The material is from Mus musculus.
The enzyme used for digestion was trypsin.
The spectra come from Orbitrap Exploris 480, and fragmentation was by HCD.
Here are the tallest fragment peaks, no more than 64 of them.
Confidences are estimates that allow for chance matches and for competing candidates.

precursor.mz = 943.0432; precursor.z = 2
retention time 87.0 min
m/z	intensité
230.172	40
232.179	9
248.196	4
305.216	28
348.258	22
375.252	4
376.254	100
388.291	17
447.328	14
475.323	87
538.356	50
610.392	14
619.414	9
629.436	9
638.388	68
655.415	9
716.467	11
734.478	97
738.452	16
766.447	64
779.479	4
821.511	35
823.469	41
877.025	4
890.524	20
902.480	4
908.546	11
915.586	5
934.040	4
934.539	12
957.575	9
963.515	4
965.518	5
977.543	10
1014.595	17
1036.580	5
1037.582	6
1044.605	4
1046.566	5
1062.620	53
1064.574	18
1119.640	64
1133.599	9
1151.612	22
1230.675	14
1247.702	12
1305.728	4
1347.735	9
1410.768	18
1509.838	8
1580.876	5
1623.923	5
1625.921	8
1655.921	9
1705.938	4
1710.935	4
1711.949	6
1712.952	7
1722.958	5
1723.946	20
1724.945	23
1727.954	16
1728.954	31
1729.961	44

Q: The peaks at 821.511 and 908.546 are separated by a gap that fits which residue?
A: The spacing comes out at 87.035. That corresponds to serine (S), residue mass 87.032.

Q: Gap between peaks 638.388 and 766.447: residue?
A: Delta = 128.059; match: glutamine (Q) (residue mass 128.059).

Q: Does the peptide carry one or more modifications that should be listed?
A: Yes, a TMTpro tag on the N-terminus and a TMTpro tag on K12.

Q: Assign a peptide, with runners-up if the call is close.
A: [+304.2071]-AVYQGPGSSPVK[+304.2071]S
Conf.: 99%
Alternative assignments: none

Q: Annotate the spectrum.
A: b1 at 376.254; y4 at 734.478; b2 at 475.323; b3 at 638.388; b4 at 766.447; y9 at 1119.640; y8 at 1062.620; y2 at 538.356; b5 at 823.469; y5 at 821.511; intact tag at 305.216; b9 at 1151.612; a1 at 348.258; b12++ at 890.524; b8 at 1064.574; y11 at 1410.768; a4 at 738.452; a3 at 610.392; a2 at 447.328; y10-NH3 at 1230.675; prec-NH3++ at 934.539; y10 at 1247.702; y6 at 908.546; y4-H2O at 716.467; b7 at 977.543; b9-H2O at 1133.599; b11 at 1347.735; int PVK[+304.2071] at 629.436; y3-H2O at 619.414; y12 at 1509.838; a8 M+1 at 1037.582; b8-H2O at 1046.566; a8 at 1036.580; y8-H2O at 1044.605; prec-H2O++ at 934.040